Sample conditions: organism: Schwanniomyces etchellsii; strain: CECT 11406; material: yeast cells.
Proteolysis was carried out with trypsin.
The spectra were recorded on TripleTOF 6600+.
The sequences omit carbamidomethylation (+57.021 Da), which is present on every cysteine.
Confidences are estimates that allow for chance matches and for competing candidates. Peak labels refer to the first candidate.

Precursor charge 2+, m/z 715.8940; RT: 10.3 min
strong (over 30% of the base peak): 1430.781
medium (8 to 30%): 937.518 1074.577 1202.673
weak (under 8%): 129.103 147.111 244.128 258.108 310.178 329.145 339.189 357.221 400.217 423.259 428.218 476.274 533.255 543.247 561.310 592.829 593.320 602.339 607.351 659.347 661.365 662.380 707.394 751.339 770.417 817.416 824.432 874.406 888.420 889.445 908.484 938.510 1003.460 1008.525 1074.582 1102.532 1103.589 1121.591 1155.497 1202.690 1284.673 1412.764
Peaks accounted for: y1 147.111; y2 310.178; y3 423.259; y5 661.365; y6 824.432; y7 937.518; y8 1074.577; y9 1202.673; y10^2 659.347; b5 607.351; b6 770.417; b8 1008.525; b9 1121.591; b9^2 561.310; b10 1284.673; y1-18 129.103; y9-18^2 592.829; y9-17^2 593.320; b9-18 1103.589; precursor-17^2 707.394; precursor 1430.781
Rank 1: IDKHLYHTLYK
Conf.: 0.99
Mods: none; Matched intensity: 75%; Measured neutral mass: 1429.773 Da; Residues the ladder does not order: H7-T8
Probable second peptide in the scan: GAEAVDAHFQETR, charge 2, m/z 715.84; its peaks: b3 258.108; b4 329.145; b8 751.339; y8 1003.460; y9 1102.532; b11 1155.497